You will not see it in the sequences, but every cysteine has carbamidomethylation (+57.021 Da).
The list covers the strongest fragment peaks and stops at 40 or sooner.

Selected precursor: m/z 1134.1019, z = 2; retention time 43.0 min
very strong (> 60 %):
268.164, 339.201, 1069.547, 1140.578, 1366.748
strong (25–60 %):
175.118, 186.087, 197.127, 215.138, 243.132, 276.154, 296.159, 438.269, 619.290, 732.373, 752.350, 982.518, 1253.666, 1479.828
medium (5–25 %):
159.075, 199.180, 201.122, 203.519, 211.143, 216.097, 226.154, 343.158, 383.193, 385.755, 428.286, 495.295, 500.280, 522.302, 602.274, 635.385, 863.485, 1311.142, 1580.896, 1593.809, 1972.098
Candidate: EIASQGTTILLASHLLDEVEK - 99%
Molecular formula: C99H167N25O35 | Backbone bonds with an ion: 10 of 20 | Species: Flavobacterium johnsoniae
Assigned peaks:
ion	m/z
internal AS	159.075
internal QG	186.087
a2	215.138
internal SQ	216.097
b2	243.132
y2	276.154
b3-H2O	296.159
b4-H2O	383.193
y5	619.290
y6	732.373
y8	982.518
y9	1069.547
y10	1140.578
y11	1253.666
y12	1366.748
y13	1479.828

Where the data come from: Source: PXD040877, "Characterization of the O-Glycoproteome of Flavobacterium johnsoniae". Species of origin: Flavobacterium johnsoniae UW101. Recorded for this sample: strain: UW101; material: soluble fraction; extract: SDS-PAGE gel bands, trypsin digest. Proteolysis: trypsin. Acquisition instrument: Orbitrap Fusion Lumos.